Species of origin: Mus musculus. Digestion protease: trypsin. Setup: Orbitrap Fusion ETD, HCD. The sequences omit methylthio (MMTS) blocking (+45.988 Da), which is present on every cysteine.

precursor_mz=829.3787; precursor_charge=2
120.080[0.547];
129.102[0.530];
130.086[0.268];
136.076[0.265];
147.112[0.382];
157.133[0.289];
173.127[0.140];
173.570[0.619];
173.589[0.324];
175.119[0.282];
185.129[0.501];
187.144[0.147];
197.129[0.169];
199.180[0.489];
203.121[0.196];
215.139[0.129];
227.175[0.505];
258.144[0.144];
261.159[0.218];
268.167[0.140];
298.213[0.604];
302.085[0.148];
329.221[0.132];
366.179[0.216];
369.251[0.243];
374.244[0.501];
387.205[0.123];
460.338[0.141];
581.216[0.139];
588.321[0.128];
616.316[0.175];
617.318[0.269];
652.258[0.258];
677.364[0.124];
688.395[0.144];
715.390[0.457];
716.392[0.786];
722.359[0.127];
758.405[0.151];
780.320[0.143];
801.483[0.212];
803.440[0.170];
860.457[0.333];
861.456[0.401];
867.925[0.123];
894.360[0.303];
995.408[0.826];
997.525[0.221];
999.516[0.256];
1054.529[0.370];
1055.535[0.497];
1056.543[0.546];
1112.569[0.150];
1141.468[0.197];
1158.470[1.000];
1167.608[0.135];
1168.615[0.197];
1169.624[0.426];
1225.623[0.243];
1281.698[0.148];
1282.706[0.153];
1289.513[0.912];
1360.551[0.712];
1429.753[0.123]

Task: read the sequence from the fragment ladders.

Precursor m/z 829.3787 at 2+ works out to 1656.743 Da neutral mass.

With water plus a proton (19.018) as the starting point, the y ladder from the C-terminus reads:
y1 175.119: +156.101 = R
y? 581.216: +406.097 = an unassigned stretch
y? 652.258: +71.042 = A
y? 780.320: +128.062 = Q
y? 894.360: +114.040 = N
y? 995.408: +101.048 = T
y? 1158.470: +163.062 = Y
y? 1289.513: +131.043 = M
y? 1360.551: +71.038 = A
End of the y ladder to MH+: 297.20 = an unassigned stretch

b series from the N-terminal end, starting value H+ (1.007):
b2 185.129: +184.122 = a gap, perhaps A + L/I
b3 298.213: +113.084 = L/I
b4 369.251: +71.038 = A

The steps fix {184.122}LAMYTNQA{406.097}R, where a mass stands for residues that they leave open. L = Leu or Ile.

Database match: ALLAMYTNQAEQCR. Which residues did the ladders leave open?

AL weighs 184.121, for the gap of 184.122.
EQC[Methylthio] weighs 406.098, for the gap of 406.097.
Total: 1656.742 Da calculated, 1656.743 Da from the precursor.

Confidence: almost certain
Peak assignments:
1158.470	y9+
1289.513	y10+
995.408	y8+
1360.551	y11+
298.213	b3+
185.129	b2+
894.360	y7+
157.133	a2+
175.119	y1+
136.076	imm Y
652.258	y5+
369.251	b4+
780.320	y6+
581.216	y4+